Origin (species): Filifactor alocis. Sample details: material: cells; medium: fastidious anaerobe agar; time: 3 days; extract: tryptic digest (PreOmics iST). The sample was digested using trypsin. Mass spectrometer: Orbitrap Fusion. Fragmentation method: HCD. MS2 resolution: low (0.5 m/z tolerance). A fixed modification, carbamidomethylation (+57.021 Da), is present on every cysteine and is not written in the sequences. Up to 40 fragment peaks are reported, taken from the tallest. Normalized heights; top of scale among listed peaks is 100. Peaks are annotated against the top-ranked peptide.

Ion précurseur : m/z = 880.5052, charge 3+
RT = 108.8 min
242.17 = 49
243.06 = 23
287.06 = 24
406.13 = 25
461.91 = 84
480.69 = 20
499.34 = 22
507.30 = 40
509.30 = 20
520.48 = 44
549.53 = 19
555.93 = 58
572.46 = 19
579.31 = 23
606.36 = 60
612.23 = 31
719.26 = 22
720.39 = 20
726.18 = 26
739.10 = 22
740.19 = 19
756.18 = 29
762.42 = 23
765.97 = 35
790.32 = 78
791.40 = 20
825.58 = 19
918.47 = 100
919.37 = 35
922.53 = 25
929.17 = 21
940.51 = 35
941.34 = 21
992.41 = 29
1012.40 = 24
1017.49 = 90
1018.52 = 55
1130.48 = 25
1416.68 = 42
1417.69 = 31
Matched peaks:
mz,ion
242.17,b2
287.06,y3-18
406.13,y4
507.30,y5
509.30,y10^2+
520.48,b10^2+
555.93,b11^2+
606.36,y6
719.26,y7
790.32,y8
791.40,y8 isotope
918.47,y9
919.37,y9 isotope
922.53,b9-18
940.51,b9
941.34,b9 isotope
1017.49,y10
1018.52,y10 isotope
1130.48,y11
1416.68,y14
1417.69,y14 isotope
First choice: LQLGQSITVVAIGNDIVQAIVTTASK, probability 90%
Modifications: none; Elemental formula: C116H203N31O38; Theoretical neutral mass: 2638.4905 Da; Mass error: +1.2 ppm; Intensity explained: 64%; Bond coverage: 13 of 25; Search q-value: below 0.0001; Protein match: SLH domain-containing protein (HMPREF0389_01571, D6GTY1); Location: 363-388